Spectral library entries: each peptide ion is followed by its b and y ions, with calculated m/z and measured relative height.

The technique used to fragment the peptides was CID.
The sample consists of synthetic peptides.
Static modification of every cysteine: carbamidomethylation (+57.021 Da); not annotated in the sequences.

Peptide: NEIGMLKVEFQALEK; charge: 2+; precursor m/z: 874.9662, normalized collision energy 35
276.155	5.3 y(2)
357.177	11.7 b(3)
389.239	9.6 y(3)
414.198	6.4 b(4)
432.727	4.3 y(7)++
443.247	3.2 b(8)++
460.277	11.7 y(4)
482.261	5.3 y(8)++
507.768	3.2 b(9)++
545.239	11.7 b(5)
546.308	5.3 y(9)++
581.302	3.2 b(10)++
588.335	7.4 y(5)
602.850	2.1 y(10)++
645.332	4.3 b(11)++
658.323	18.1 b(6)
668.371	7.4 y(11)++
680.850	8.5 b(12)++
696.881	36.2 y(12)++
735.404	27.7 y(6)
737.392	7.4 b(13)++
753.423	100.0 y(13)++
786.418	9.6 b(7)
801.913	9.6 b(14)++
817.945	11.7 y(14)++
864.446	41.5 y(7)
885.486	13.8 b(8)
963.515	61.7 y(8)
1014.529	18.1 b(9)
1091.609	55.3 y(9)
1161.597	10.6 b(10)
1204.694	34.0 y(10)
1289.656	9.6 b(11)
1335.734	7.4 y(11)
1360.693	9.6 b(12)
1392.755	38.3 y(12)
1473.777	12.8 b(13)
1505.840	5.3 y(13)
1602.820	13.8 b(14)

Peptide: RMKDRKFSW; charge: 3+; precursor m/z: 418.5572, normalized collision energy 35
144.578	3.4 b(2)++
205.097	39.6 y(1)
266.139	5.2 b(4)++
288.149	3.4 b(2)
292.129	19.0 y(2)
344.190	17.2 b(5)++
362.200	100.0 y(5)++
408.237	19.0 b(6)++
439.198	3.4 y(3)
481.771	17.2 b(7)++
483.761	1.7 y(7)++
525.287	94.8 b(8)++
531.271	56.9 b(4)
549.282	5.2 y(8)++
567.293	3.4 y(4)
723.394	1.7 y(5)

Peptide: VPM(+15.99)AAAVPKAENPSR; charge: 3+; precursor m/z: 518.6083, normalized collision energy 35
359.204	1.0 y(3)
449.741	10.0 y(8)++
473.247	2.0 y(4)
486.238	100.0 b(5)
499.275	2.0 y(9)++
534.793	4.0 y(10)++
557.275	3.0 b(6)
570.312	6.0 y(11)++
602.289	2.0 y(5)
605.831	6.0 y(12)++
656.344	3.0 b(7)
673.326	4.0 y(6)
679.348	14.0 y(13)++
727.875	6.0 y(14)++
898.474	2.0 y(8)

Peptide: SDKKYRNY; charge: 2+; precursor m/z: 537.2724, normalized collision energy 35
296.124	2.0 y(2)
331.161	3.0 b(3)
372.195	3.0 y(5)++
436.243	100.0 y(6)++
446.735	10.0 b(7)++
452.225	9.0 y(3)
459.256	5.0 b(4)
493.756	4.0 y(7)++
615.289	36.0 y(4)
622.320	4.0 b(5)
743.383	34.0 y(5)
778.421	3.0 b(6)
871.478	2.0 y(6)

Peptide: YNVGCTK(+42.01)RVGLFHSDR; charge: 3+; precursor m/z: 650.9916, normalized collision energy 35
257.622	2.0 y(4)++
278.114	18.0 b(2)
331.156	3.0 y(5)++
377.182	7.0 b(3)
416.209	2.0 y(7)++
511.248	2.0 b(8)++
514.237	8.0 y(4)
543.794	5.0 y(9)++
560.782	3.0 b(9)++
589.293	2.0 b(10)++
594.234	3.0 b(5)
628.847	5.0 y(10)++
661.305	7.0 y(5)
679.370	7.0 y(11)++
719.369	1.0 b(12)++
759.386	12.0 y(12)++
774.389	4.0 y(6)
787.898	100.0 y(13)++
831.411	8.0 y(7)
837.431	65.0 y(14)++
888.928	10.0 b(15)++
894.452	11.0 y(15)++
930.479	2.0 y(8)

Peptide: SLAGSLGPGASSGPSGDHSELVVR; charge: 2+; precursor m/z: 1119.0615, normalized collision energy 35
373.256	4.0 y(3)
416.214	1.0 b(5)
486.340	13.0 y(4)
529.298	1.0 b(6)
586.320	2.0 b(7)
615.382	7.0 y(5)
626.818	1.0 y(12)++
670.334	3.0 y(13)++
702.414	21.0 y(6)
713.850	4.0 y(14)++
740.394	2.0 b(9)
749.368	3.0 y(15)++
768.358	1.0 b(18)++
777.879	3.0 y(16)++
811.431	5.0 b(10)
826.405	38.0 y(17)++
839.473	67.0 y(7)
854.916	100.0 y(18)++
898.463	3.0 b(11)
911.458	21.0 y(19)++
932.937	2.0 b(21)++
954.500	16.0 y(8)
983.485	48.0 y(21)++
985.495	3.0 b(12)
1011.522	19.0 y(9)
1019.003	49.0 y(22)++
1042.516	3.0 b(13)
1075.545	8.0 y(23)++
1098.554	5.0 y(10)
1195.607	43.0 y(11)
1226.601	2.0 b(15)
1252.628	54.0 y(12)
1339.660	47.0 y(13)
1398.650	12.0 b(17)
1426.692	71.0 y(14)
1497.729	16.0 y(15)
1535.708	13.0 b(18)
1554.751	10.0 y(16)
1622.740	4.0 b(19)
1651.803	54.0 y(17)
1708.825	50.0 y(18)
1751.783	8.0 b(20)
1821.909	4.0 y(19)
1864.867	8.0 b(21)
1963.936	8.0 b(22)
1965.962	2.0 y(21)

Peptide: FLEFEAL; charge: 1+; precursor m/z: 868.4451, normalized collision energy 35
261.160	1.0 b(2)
390.202	14.0 b(3)
479.250	6.0 y(4)
537.271	11.0 b(4)
608.293	11.0 y(5)
666.313	51.0 b(5)
721.377	4.0 y(6)
737.350	100.0 b(6)

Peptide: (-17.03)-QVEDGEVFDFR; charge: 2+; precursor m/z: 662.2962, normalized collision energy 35
211.108	1.0 b(2)
322.187	21.0 y(2)
340.150	4.0 b(3)
435.211	3.0 y(7)++
437.214	47.0 y(3)
455.177	9.0 b(4)
512.199	14.0 b(5)
557.246	18.0 y(9)++
584.283	100.0 y(4)
606.780	3.0 y(10)++
641.241	82.0 b(6)
683.351	81.0 y(5)
740.310	78.0 b(7)
812.394	5.0 y(6)
869.415	11.0 y(7)
887.378	34.0 b(8)
984.442	10.0 y(8)
1002.405	5.0 b(9)
1149.474	8.0 b(10)

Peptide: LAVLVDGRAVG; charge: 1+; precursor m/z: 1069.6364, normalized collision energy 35
397.281	5.0 b(4)
459.267	100.0 y(5)
496.349	4.0 b(5)
574.294	5.0 y(6)
611.376	1.0 b(6)
673.363	2.0 y(7)
786.447	2.0 y(8)
824.499	35.0 b(8)
885.515	4.0 y(9)
895.536	14.0 b(9)
956.552	3.0 y(10)
994.604	31.0 b(10)